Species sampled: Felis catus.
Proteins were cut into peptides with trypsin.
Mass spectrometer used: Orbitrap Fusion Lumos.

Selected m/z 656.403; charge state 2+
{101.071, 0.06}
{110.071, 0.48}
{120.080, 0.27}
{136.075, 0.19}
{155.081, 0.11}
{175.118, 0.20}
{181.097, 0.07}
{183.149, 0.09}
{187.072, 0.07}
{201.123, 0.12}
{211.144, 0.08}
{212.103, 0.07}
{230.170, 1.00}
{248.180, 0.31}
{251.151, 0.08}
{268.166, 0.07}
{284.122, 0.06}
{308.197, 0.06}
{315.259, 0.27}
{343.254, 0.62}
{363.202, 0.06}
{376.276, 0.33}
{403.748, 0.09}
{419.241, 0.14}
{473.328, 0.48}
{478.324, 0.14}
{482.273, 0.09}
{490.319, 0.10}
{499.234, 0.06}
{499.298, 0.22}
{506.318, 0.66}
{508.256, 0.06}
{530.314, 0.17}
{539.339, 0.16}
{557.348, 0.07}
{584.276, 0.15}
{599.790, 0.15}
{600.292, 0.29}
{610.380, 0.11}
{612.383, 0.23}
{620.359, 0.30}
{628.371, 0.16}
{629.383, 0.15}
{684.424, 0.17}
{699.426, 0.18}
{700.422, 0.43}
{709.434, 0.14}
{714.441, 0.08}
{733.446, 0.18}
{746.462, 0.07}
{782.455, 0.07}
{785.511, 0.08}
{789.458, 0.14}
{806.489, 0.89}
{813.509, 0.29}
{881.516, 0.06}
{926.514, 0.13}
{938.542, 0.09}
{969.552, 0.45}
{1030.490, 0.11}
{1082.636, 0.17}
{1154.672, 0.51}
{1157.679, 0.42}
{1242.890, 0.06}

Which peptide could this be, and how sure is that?
1. [+229.1629]-LYPPIPGIGR - 0.99

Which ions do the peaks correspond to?
136.075 = imm(Y), 175.118 = y1, 230.170 = tag ion, 268.166 = int IPG, 308.197 = int PPI, 315.259 = a1, 343.254 = b1, 403.748 = y8²⁺, 478.324 = a2, 482.273 = y5-NH3, 499.298 = y5, 506.318 = b2, 612.383 = y6, 700.422 = b4, 709.434 = y7, 785.511 = a5, 789.458 = y8-NH3, 806.489 = y8, 813.509 = b5, 969.552 = y9

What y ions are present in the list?
y1, y5, y6, y7, y8 and y9.

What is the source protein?
Cytochrome P450 family 4 subfamily A member 11 (CYP4A11, A0ABI7ZPL5), residues 382 to 391.

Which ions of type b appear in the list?
b1, b2, b4 and b5.